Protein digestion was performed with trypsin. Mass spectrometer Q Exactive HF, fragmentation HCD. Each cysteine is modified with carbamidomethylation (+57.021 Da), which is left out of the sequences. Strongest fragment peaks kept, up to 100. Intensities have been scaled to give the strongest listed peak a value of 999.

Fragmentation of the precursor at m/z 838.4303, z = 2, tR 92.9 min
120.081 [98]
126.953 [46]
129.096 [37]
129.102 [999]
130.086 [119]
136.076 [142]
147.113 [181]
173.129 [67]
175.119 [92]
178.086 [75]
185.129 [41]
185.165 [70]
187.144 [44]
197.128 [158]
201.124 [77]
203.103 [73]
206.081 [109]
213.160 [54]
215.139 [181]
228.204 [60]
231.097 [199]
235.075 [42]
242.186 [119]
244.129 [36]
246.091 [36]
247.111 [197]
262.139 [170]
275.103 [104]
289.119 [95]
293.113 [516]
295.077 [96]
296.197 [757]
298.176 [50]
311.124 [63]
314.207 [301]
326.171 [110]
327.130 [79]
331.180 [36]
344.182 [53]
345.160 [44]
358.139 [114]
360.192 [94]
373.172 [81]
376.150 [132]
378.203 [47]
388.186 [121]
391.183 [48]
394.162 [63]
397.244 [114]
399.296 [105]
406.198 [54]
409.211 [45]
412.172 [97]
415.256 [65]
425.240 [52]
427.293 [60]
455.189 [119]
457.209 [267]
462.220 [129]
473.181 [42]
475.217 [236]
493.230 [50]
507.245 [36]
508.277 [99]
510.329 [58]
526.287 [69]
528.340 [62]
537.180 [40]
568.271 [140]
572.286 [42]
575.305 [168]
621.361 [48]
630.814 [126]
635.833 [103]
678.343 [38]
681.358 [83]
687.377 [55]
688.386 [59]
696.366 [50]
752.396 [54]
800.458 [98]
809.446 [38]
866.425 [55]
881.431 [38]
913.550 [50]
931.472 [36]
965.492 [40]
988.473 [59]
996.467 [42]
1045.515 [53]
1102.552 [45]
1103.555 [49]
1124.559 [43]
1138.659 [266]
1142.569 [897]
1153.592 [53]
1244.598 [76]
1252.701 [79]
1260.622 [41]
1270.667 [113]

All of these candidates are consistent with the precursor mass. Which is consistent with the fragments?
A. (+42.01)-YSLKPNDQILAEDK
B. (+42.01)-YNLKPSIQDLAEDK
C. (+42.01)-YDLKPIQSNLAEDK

(+42.01)-YSLKPNDQILAEDK, listed as A.

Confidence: 90%
Labelled peaks: 129.10 -> y1-H2O | 130.09 -> y1-NH3 | 136.08 -> imm(Y) | 147.11 -> y1 | 178.09 -> a1 | 206.08 -> b1 | 244.13 -> y2-H2O | 262.14 -> y2 | 275.10 -> b2-H2O | 293.11 -> b2 | 327.13 -> int(PND) | 373.17 -> y3-H2O | 378.20 -> a3 | 388.19 -> b3-H2O | 391.18 -> y3 | 406.20 -> b3 | 455.19 -> int(PNDQ) | 462.22 -> y4 | 568.27 -> int(PNDQI) | 575.31 -> y5 | 635.83 -> y11(2+) | 681.36 -> int(PNDQIL) | 688.39 -> y6 | 931.47 -> y8 | 988.47 -> b8 | 1045.52 -> y9 | 1124.56 -> y10-H2O | 1142.57 -> y10 | 1270.67 -> y11